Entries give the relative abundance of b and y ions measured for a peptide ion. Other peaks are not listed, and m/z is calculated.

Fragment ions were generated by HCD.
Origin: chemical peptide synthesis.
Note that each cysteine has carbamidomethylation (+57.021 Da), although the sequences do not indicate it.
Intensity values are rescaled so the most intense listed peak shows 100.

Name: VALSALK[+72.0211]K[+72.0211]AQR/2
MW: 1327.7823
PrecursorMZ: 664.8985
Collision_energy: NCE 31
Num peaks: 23
171.113 100 b2
175.119 84 y1
284.197 21 b3
303.178 27 y2
371.229 35 b4
374.215 16 y3
387.727 6 y5^2
442.266 19 b5
444.269 14 y6^2
479.788 13 y7^2
513.813 3 b9^2
523.304 7 y8^2
555.350 5 b6
574.331 46 y4
579.846 15 y9^2
615.364 2 y10^2
774.447 81 y5
887.531 55 y6
958.568 33 y7
1026.619 4 b9
1045.600 94 y8
1158.684 19 y9
1229.721 10 y10

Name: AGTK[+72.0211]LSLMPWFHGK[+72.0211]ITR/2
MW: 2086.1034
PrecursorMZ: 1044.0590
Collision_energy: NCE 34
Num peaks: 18
129.066 3 b2
175.119 17 y1
230.114 2 b3
430.230 5 b4
543.314 4 b5
589.367 3 y4
607.327 3 y9^2
630.346 3 b6
646.388 7 y5
783.447 12 y6
874.470 2 b8
930.516 10 y7
1116.595 5 y8
1213.648 100 y9
1344.688 23 y10
1457.772 11 y11
1544.804 23 y12
1657.888 8 y13

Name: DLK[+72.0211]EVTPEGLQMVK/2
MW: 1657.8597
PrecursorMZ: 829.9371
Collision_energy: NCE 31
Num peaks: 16
147.113 39 y1
229.118 34 b2
246.181 4 y2
377.222 9 y3
429.234 100 b3
505.280 6 y4
558.277 36 b4
657.345 7 b5
675.386 10 y6
715.882 3 y12^2
758.393 16 b6
804.428 2 y7
1002.529 30 y9
1041.510 1 b9
1101.597 8 y10
1230.640 21 y11

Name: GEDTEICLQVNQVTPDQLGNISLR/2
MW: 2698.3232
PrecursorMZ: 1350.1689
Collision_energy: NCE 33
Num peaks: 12
175.119 36 y1
375.235 11 y3
659.383 35 y6
772.468 10 y7
805.303 10 b7
900.526 45 y8
1112.606 100 y10
1213.654 58 y11
1312.722 34 y12
1554.823 36 y14
1653.892 33 y15
1781.950 13 y16